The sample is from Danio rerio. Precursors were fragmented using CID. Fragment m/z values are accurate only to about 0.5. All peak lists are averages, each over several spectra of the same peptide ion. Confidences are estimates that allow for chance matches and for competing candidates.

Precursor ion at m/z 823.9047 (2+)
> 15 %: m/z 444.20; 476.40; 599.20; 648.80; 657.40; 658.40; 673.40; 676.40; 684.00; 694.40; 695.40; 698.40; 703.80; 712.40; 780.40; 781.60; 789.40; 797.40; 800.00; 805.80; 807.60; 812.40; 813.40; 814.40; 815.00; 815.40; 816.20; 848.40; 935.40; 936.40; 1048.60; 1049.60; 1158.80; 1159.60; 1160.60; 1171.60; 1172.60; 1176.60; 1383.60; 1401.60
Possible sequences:
1. FSVHQLSEQDTEVK (99%)
Modifications: none
Theoretical neutral mass: 1645.7948 Da
Residues the ladder does not order: F1-V3, E8-D10, T11-E12, V13-K14
Peak assignments:
m/z 476.40: y4
m/z 599.20: b5
m/z 657.40: y11^2
m/z 694.40: b6-18
m/z 712.40: b6
m/z 815.00: prec-18^2
m/z 848.40: y7
m/z 935.40: y8
m/z 936.40: y8 isotope
m/z 1048.60: y9
m/z 1049.60: y9 isotope
m/z 1171.60: b10
m/z 1172.60: b10 isotope
m/z 1176.60: y10
m/z 1383.60: b12-18
m/z 1401.60: b12